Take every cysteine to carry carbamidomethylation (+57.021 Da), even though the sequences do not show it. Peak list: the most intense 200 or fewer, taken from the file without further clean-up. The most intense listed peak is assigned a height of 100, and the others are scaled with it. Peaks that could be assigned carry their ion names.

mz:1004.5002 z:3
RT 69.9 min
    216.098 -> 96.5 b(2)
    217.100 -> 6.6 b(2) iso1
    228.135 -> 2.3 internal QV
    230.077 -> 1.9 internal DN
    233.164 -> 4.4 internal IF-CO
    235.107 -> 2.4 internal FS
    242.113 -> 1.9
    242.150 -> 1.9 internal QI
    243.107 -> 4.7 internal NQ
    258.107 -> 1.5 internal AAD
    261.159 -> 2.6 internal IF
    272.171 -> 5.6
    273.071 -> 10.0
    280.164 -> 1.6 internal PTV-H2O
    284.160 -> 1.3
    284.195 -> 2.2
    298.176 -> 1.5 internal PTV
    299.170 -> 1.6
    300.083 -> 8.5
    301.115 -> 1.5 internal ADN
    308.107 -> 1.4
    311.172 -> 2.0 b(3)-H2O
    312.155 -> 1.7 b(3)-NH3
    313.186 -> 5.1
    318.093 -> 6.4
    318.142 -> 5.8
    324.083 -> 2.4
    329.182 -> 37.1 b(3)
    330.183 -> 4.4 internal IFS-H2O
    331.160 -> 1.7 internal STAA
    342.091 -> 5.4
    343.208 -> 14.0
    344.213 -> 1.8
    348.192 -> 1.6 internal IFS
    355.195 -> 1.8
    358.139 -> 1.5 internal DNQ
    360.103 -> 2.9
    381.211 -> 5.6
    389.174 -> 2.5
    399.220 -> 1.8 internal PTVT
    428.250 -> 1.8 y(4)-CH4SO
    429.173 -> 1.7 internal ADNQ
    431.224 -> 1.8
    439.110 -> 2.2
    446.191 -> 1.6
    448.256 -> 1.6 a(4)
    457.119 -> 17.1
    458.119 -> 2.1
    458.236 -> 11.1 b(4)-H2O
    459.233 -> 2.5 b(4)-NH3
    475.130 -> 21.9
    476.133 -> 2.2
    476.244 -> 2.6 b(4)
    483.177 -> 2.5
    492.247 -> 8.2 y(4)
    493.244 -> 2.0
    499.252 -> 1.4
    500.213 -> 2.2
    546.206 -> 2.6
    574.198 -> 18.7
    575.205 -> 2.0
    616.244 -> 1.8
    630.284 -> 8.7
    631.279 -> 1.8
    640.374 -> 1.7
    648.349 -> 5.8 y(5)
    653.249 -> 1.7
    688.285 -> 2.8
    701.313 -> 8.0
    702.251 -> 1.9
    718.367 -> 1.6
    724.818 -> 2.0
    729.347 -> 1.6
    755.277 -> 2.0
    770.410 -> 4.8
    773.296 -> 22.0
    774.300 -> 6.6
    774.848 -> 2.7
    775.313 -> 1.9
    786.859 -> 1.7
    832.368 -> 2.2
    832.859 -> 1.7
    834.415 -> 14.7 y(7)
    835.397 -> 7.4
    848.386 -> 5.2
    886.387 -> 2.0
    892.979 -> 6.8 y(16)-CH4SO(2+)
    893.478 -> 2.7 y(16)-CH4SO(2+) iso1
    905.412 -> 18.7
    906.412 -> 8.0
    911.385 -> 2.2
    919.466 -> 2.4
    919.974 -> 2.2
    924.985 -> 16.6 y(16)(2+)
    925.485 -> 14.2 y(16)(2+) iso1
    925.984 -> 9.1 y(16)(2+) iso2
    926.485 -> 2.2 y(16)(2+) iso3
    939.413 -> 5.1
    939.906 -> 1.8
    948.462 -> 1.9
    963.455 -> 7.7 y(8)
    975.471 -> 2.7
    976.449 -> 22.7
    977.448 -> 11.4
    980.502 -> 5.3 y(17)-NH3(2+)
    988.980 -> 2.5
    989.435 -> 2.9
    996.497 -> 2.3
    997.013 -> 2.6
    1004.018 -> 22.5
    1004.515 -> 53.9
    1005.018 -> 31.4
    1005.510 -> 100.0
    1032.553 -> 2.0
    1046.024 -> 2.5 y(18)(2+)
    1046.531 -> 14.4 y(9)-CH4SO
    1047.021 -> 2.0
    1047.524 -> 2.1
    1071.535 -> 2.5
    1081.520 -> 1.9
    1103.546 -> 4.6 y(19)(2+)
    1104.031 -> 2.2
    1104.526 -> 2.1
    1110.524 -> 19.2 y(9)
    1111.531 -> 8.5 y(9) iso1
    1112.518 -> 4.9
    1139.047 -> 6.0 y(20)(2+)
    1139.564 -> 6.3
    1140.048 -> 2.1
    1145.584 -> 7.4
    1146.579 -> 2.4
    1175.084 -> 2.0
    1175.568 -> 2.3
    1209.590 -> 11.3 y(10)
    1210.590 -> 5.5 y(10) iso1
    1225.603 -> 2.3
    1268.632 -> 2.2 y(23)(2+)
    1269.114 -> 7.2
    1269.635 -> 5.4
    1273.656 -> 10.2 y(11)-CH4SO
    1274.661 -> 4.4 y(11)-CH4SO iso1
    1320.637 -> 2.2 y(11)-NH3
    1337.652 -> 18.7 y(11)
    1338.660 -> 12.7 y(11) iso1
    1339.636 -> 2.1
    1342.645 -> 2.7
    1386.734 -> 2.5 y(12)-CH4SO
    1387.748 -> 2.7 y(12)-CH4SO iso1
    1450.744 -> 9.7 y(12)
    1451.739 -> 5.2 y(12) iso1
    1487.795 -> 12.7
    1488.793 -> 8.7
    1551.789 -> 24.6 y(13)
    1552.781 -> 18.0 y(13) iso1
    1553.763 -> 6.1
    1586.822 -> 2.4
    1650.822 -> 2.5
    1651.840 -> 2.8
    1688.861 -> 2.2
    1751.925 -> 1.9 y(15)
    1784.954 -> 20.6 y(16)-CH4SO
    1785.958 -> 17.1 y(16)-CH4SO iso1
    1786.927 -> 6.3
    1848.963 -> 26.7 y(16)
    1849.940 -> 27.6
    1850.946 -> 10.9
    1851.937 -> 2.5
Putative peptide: SQIFSTAADNQPTVTIQVFEGERPM(ox)TK (99%)
Elemental formula: C130H207N35O45S; Mass error: +2.7 ppm; Matched intensity: 44%; Bonds covered: 17 of 26; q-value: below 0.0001; Protein: Uncharacterized protein (DPMN_156142, A0A9D4FP92); Protein's organism: Dreissena polymorpha; Measured neutral mass: 3010.479 Da

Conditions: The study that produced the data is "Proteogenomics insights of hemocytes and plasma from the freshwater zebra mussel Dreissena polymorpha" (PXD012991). Organism of origin: Dreissena polymorpha. The digest was prepared with trypsin. The spectra were recorded on Q Exactive.